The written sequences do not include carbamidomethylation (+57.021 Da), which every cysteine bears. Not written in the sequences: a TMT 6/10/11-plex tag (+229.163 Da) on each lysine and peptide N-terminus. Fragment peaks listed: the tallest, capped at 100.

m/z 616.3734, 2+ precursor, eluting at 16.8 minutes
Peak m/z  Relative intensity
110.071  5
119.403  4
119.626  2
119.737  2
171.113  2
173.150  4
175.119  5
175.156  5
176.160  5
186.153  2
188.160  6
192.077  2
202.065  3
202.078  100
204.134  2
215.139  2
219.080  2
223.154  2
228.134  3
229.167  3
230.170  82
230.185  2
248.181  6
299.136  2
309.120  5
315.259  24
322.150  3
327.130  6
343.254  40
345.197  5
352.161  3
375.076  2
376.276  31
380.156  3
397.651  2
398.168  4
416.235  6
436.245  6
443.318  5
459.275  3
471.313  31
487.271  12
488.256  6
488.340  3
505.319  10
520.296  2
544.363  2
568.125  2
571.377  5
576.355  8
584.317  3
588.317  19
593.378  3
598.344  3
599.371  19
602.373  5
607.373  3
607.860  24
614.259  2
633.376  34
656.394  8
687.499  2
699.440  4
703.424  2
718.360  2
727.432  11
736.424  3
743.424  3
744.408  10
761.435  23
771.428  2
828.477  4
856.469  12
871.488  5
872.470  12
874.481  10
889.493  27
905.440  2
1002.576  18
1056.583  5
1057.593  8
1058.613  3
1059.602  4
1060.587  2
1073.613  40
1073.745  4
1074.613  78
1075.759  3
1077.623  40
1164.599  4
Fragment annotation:
m/z 376.276: y1
m/z 505.319: y2
m/z 576.355: y3
m/z 633.376: y4
m/z 761.435: y5
m/z 889.493: y6
m/z 343.254: b1
m/z 471.313: b2
m/z 599.371: b3
m/z 656.394: b4
m/z 727.432: b5
m/z 856.469: b6
m/z 743.424: y5-H2O
m/z 744.408: y5-NH3
m/z 871.488: y6-H2O
m/z 872.470: y6-NH3
m/z 436.245: y6-H2O 2+
m/z 315.259: a1
m/z 443.318: a2
m/z 571.377: a3
m/z 828.477: a6
m/z 607.373: prec-H2O 2+
m/z 607.860: prec-NH3 2+
m/z 230.170: intact tag
Peptide: LQQGAEK (confidence 0.99)
Molecular formula: C48[13C]8H96N12[15N]2O16; Observed mass: 1230.732 Da; Order taken from the database: none

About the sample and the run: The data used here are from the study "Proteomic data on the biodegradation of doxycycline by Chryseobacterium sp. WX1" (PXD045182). The sample was sourced from Chryseobacterium sp. P567. Proteins were digested with trypsin. Measured on Orbitrap Exploris 480 (HCD).